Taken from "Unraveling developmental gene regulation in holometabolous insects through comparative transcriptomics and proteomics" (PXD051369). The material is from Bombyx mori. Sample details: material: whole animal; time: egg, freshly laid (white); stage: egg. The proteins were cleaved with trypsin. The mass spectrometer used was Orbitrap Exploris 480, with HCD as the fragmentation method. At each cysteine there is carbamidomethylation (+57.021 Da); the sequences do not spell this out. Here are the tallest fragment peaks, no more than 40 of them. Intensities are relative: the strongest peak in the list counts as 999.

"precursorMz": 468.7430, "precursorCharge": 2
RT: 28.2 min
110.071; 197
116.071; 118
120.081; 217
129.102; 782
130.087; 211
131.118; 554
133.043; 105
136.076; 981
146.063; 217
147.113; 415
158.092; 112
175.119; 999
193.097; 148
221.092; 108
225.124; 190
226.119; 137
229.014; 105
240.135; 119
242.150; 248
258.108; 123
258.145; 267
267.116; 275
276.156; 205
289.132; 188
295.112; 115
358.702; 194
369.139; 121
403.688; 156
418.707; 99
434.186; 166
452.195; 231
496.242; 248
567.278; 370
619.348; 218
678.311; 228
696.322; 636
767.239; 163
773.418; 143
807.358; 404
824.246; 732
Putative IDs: {"YGPSGTVQK": "99%"}
Mods: none | Calculated monoisotopic mass: 935.4712 Da | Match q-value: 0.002
Matched peaks: 129.10 = y1-H2O, 130.09 = y1-NH3, 136.08 = immonium Y, 147.11 = y1, 193.10 = a2, 221.09 = b2, 258.15 = y2-NH3, 358.70 = y7++, 619.35 = y6, 773.42 = y8